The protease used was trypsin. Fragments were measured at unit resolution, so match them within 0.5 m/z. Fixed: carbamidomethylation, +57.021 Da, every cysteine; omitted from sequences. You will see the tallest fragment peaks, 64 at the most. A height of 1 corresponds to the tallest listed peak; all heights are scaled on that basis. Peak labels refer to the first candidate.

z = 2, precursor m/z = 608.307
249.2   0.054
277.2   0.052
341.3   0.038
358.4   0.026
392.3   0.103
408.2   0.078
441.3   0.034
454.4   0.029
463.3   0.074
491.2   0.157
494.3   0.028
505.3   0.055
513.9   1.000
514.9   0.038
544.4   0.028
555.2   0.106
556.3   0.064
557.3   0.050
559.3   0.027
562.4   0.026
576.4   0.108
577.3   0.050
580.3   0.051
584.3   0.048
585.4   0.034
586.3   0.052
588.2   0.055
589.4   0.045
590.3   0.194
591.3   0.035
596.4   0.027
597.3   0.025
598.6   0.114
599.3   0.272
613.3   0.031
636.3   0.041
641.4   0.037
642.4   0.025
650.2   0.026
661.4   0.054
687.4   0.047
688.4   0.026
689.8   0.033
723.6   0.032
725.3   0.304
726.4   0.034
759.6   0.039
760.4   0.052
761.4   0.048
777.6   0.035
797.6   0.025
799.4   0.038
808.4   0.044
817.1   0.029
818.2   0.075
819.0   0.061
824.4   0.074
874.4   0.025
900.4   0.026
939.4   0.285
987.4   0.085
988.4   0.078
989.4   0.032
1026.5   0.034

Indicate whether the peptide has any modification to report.
No, none to report.

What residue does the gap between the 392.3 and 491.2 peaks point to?
Gap 98.9: valine (V), residue mass 99.1.

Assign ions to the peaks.
y_3 +CTK (408.2), y_4 +F (555.2), y_6 +LG (725.3), y_7 +V (824.4), y_8 +D (939.4), b_2 +IY (277.2), b_3 +D (392.3), b_4 +V (491.2), b_6 +LG (661.4), b_7 +F (808.4), b_5-H2O (586.3), a_2 (249.2), a_4 (463.3), a_5 (576.4), precursor-H2O^2 (599.3), y_6 13C (726.4)

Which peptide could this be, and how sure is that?
* IYDVLGFCTK (confident, 99%)

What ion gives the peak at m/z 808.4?
The peak at m/z 808.4 is assigned to b_7, which represents the first 7 residues (IYDVLGF), charge 1+.